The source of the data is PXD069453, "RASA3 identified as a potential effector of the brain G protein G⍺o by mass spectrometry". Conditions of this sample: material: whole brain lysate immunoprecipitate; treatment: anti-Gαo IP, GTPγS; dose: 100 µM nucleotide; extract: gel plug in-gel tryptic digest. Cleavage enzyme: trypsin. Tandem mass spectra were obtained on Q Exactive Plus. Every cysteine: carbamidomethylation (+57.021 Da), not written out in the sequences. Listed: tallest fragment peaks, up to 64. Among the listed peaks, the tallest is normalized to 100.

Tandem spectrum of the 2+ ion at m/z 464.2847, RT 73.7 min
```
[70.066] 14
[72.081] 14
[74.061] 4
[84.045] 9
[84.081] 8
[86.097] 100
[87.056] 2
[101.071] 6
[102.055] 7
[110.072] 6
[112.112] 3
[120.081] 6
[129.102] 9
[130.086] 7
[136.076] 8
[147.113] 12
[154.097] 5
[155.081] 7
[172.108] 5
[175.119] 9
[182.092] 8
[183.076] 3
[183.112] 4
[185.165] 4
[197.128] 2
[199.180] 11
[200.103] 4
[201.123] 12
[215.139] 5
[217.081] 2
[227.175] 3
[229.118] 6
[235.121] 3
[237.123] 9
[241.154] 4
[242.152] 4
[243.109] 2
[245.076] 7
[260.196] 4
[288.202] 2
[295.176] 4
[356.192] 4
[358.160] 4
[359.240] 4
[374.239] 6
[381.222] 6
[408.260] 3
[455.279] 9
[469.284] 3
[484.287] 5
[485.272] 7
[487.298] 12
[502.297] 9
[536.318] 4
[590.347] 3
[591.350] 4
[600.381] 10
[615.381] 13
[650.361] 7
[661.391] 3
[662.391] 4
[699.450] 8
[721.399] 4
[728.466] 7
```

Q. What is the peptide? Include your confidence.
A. QALLQNLK
Posterior probability: 99%
Alternatives: -

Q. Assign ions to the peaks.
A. {"imm Q-NH3": 84.045, "imm K-NH3": 84.081, "imm L/I": 86.097, "imm N": 87.056, "a1": 101.071, "y1-H2O": 129.102, "y1-NH3": 130.086, "y1": 147.113, "a2": 172.108, "b2-H2O": 182.092, "b2-NH3": 183.076, "internal LL-CO": 199.180, "b2": 200.103, "internal LL": 227.175, "internal LQ": 242.152, "internal QN": 243.109, "y2": 260.196, "b3-H2O": 295.176, "internal LQN": 356.192, "y3": 374.239, "b4-H2O": 408.260, "parent-H2O²⁺": 455.279, "y4-H2O": 484.287, "y4-NH3": 485.272, "y4": 502.297, "b5-H2O": 536.318, "y5": 615.381, "b6-H2O": 650.361, "y6": 728.466}

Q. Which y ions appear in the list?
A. y1, y2, y3, y4, y5 and y6.

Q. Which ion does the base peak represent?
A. Ion: imm L/I. m/z: 86.097. Corresponds to the immonium ion of leucine or isoleucine.